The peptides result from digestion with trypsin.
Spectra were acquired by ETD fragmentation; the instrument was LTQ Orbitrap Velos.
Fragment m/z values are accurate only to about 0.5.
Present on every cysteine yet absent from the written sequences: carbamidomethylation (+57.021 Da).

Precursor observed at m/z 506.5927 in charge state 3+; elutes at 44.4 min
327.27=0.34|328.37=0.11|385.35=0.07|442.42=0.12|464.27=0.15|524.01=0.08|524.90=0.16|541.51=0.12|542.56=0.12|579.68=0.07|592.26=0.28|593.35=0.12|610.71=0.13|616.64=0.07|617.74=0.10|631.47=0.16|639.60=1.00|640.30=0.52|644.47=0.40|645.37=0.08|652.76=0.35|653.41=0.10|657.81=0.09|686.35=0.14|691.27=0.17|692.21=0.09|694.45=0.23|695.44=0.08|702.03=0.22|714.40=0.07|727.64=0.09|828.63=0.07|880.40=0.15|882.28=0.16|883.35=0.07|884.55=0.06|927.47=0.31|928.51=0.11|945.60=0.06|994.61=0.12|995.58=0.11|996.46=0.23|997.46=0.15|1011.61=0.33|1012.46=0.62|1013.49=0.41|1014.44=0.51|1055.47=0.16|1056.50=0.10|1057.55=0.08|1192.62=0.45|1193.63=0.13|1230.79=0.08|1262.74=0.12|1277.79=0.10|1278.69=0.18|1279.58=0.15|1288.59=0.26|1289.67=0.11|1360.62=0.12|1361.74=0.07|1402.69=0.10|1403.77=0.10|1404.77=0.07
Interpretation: VDGM(ox)LHAAVQHAPR (prob. 99%)
Modifications: oxidation on M4; Formula: C64H104N22O19S; Calculated monoisotopic mass: 1516.7569 Da; Mass error: -0.4 ppm; Share of listed intensity explained: 25%; Backbone bonds with an ion: 9 of 13; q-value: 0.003; Observed mass: 1516.756 Da; Order taken from the database: G3-M4, L5-H6, A12-P13
Fragment matches: 327.27 -> z3, 464.27 -> z4, 592.26 -> z5, 691.27 -> z6, 542.56 -> z10++, 644.47 -> z12++, 1402.69 -> z13, 702.03 -> z13++, 686.35 -> c6, 927.47 -> c9, 1055.47 -> c10, 1192.62 -> c11, 1360.62 -> c13